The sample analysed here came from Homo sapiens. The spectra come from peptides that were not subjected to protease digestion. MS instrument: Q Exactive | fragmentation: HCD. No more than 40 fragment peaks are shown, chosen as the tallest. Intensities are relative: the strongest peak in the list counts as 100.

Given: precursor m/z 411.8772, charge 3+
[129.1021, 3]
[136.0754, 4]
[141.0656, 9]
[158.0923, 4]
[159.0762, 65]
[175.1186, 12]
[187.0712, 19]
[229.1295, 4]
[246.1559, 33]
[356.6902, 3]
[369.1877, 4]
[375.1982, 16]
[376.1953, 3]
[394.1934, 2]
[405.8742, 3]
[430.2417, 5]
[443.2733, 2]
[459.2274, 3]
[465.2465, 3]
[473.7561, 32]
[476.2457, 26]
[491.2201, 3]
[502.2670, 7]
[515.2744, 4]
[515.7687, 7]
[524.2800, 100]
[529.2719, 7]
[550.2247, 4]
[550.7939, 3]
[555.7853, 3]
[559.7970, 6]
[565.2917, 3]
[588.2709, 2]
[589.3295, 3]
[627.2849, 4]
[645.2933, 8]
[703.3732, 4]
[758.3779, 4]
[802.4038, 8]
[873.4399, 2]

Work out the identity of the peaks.
y1 +R (175.1186); y2 +A (246.1559); y3 +E (375.1982); y4 +T (476.2457); y5 +I (589.3295); y6 +N (703.3732); y7++ +R (430.2417); y8++ +S (473.7561); y9++ +T (524.2800); y10++ +A (559.7970); b2 +DA (187.0712); b6 (645.2933); b7 +I (758.3779); y1-NH3 (158.0923); y2-NH3 (229.1295); y8-NH3++ (465.2465); y9-H2O++ (515.2744); y9-NH3++ (515.7687); y10-H2O++ (550.7939); b6-H2O (627.2849); a2 (159.0762); precursor-H2O+++ (405.8742); int(TSRN) (459.2274)

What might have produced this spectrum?
DATSRNITEAR - 99%

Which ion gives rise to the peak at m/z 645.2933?
At m/z 645.2933: b6, corresponding to the first 6 residues (DATSRN), charge 1+.

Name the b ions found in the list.
b2, b6 and b7.